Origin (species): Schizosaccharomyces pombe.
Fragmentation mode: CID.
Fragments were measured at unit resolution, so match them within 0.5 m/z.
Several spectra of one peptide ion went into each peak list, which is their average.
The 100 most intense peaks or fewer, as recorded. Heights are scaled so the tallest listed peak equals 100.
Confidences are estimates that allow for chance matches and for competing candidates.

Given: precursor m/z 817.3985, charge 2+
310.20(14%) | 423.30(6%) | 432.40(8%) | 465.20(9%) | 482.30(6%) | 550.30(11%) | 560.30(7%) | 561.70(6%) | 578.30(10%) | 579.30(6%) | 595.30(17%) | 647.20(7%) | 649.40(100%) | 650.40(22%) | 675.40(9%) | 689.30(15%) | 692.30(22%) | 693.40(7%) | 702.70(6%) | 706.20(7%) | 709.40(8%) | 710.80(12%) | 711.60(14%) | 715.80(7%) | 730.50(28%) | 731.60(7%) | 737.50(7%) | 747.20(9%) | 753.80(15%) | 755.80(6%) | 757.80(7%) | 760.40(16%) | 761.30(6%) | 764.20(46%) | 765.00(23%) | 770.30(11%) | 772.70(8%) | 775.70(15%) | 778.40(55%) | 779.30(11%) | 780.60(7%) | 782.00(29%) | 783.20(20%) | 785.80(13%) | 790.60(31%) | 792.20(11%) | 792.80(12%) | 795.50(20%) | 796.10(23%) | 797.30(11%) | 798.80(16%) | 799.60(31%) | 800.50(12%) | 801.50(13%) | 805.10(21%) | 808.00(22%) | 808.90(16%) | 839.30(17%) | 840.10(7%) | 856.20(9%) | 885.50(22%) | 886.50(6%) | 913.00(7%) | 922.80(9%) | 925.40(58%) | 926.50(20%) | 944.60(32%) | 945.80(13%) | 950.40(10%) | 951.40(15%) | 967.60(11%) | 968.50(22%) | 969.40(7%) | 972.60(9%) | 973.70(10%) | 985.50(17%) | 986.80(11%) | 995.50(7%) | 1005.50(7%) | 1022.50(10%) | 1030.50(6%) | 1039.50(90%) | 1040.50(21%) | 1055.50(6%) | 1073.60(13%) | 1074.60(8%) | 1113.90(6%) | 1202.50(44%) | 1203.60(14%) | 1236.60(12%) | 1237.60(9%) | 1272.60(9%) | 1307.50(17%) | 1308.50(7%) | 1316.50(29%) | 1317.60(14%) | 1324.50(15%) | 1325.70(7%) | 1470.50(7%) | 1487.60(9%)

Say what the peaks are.
- y2, 310.20
- y3, 423.30
- y5, 649.40
- y6, 778.40
- y7, 925.40
- y8, 1039.50
- y9, 1202.50
- y10, 1316.50
- b4, 432.40
- b5, 595.30
- b6, 709.40
- b7, 856.20
- b8, 985.50
- b11, 1324.50
- b12, 1487.60
- y6-18, 760.40
- y8-17, 1022.50
- b5-17, 578.30
- b6-17, 692.30
- b7-17, 839.30
- b8-17, 968.50
- b11-17, 1307.50
- b12-17, 1470.50
- y5 M+1, 650.40
- b6-17 M+1, 693.40
- y6 M+1, 779.30
- y7 M+1, 926.50
- b8-17 M+1, 969.40
- y8 M+1, 1040.50
- y9 M+1, 1203.60
- b11-17 M+1, 1308.50
- y10 M+1, 1317.60
- b11 M+1, 1325.70

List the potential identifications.
FGINYNFEPEIYK
Confidence: firm, 99%

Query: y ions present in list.
y2, y3, y5, y6, y7, y8, y9 and y10.

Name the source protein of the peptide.
tRNA(His) guanylyltransferase (thg1, Q9Y7T3), residues 194 to 206.

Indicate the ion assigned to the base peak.
m/z 649.40 represents y5, namely the last 5 residues (PEIYK), charge 1+.

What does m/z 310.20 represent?
Peak m/z 310.20 -> y2: the last 2 residues (YK), charge 1+.